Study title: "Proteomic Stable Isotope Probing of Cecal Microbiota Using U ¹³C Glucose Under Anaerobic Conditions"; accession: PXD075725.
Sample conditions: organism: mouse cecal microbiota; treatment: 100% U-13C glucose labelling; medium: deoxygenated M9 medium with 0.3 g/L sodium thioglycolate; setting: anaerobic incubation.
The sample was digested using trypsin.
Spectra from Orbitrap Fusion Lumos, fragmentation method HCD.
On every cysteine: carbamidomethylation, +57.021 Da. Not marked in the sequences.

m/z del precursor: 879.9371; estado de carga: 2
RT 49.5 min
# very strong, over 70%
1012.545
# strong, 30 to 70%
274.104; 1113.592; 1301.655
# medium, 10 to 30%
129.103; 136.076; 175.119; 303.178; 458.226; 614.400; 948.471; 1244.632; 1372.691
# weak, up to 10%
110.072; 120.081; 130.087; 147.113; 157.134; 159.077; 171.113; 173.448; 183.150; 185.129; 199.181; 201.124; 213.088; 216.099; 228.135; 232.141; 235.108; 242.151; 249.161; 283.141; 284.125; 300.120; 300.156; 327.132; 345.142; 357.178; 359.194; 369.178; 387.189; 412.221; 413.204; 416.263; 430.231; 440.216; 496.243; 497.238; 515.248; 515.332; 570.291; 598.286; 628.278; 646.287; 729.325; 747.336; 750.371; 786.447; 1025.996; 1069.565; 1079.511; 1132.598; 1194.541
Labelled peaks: 1012.545 y_10 | 274.104 b_3 | 1113.592 y_11 | 1301.655 y_13 | 303.178 y_3 | 1372.691 y_14 | 614.400 y_6 | 458.226 b_5 | 1244.632 y_12 | 175.119 y_1 | 440.216 b_5-18 | 497.238 b_6-18 | 416.263 y_4 | 359.194 a_4 | 786.447 y_8 | 387.189 b_4 | 729.325 b_8-18 | 628.278 b_7-18 | 232.141 y_2 | 284.125 PEG internal | 646.287 b_7 | 515.248 b_6 | 430.231 a_5 | 157.134 LA-28 internal | 185.129 LA internal | 159.077 b_2 | 515.332 y_5 | 357.178 GDLA internal | 300.156 DLA internal | 747.336 b_8 | 242.151 LAG internal | 369.178 b_4-18
Top candidate: TGDLAGMTPEGDVVIAGR [99%]
Calculated monoisotopic mass: 1757.8618 Da; Precursor error: -1.2 ppm; Matched intensity: 68%; Bonds covered: 14 of 17; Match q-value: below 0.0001; Observed mass: 1757.860 Da